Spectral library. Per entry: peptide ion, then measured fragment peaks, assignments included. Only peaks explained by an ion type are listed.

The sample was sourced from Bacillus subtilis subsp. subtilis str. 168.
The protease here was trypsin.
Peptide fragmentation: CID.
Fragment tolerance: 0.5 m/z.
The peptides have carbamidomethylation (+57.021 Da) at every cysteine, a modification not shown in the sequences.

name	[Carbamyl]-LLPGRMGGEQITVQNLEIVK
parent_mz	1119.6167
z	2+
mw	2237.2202
# mass | I(rel) | assignment
826.49 | 572 | y7-NH3
954.61 | 308 | b9
955.51 | 240 | b9 iso1
985.01 | 651 | y18++
1041.89 | 999 | y19++
1043.69 | 279 | y9
1167.83 | 213 | a11
1178.75 | 339 | b11-NH3
1195.76 | 724 | b11
1296.86 | 226 | b12
1395.87 | 937 | b13
1396.81 | 548 | b13 iso1
1523.93 | 574 | b14
1751.12 | 389 | b16
1863.15 | 398 | b17-NH3
1863.98 | 243 | b17-NH3 iso1
1993.04 | 312 | b18
1993.95 | 224 | b18 iso1
Certainty: probable